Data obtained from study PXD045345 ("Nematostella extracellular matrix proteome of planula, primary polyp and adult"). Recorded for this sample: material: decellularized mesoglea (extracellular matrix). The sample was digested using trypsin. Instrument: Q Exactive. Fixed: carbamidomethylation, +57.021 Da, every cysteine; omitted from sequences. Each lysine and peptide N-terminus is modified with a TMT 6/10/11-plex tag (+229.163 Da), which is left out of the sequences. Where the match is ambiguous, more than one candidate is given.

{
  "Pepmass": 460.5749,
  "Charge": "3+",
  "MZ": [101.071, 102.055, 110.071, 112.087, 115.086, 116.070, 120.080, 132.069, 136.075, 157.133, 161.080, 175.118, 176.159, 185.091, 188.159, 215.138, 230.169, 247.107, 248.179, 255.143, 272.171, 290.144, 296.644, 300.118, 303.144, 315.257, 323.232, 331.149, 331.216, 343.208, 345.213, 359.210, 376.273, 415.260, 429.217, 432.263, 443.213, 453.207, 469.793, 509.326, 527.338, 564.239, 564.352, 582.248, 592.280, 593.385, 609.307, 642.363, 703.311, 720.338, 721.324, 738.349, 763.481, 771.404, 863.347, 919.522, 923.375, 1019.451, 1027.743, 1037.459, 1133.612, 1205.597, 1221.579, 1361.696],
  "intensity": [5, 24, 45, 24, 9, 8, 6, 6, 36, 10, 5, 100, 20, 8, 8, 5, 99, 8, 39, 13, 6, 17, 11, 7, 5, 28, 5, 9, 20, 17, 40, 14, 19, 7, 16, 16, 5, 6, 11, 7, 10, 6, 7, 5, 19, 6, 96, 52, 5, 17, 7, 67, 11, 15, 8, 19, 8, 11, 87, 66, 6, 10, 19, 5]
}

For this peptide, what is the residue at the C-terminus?
It is arginine (R).

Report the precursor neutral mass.
That works out to 1378.703 Da: (m/z − 1.00728) × 3.

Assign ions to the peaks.
102.055 (E immonium) | 112.087 (R-NH3 immonium) | 136.075 (Y immonium) | 175.118 (y1) | 185.091 (internal-PS) | 230.169 (intact tag) | 290.144 (y2) | 296.644 (y4-NH3(2+)) | 300.118 (internal-PSD) | 315.257 (a1) | 429.217 (y3-NH3) | 509.326 (b3-H2O) | 527.338 (b3) | 564.239 (internal-DEYR) | 592.280 (y4-NH3) | 609.307 (y4) | 642.363 (b4) | 720.338 (y5-H2O) | 721.324 (y5-NH3) | 738.349 (y5) | 771.404 (b5) | 923.375 (y7-NH3) | 1019.451 (y8-H2O) | 1037.459 (y8) | 1205.597 (b8)

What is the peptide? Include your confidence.
LPSDEYRDR 0.99

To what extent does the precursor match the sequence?
Taking 460.5754 as the calculated m/z, the error equals -1.1 ppm.

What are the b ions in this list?
b3, b4, b5 and b8.

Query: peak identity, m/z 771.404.
m/z 771.404 is due to b5, that is, the first 5 residues (LPSDE), charge 1+.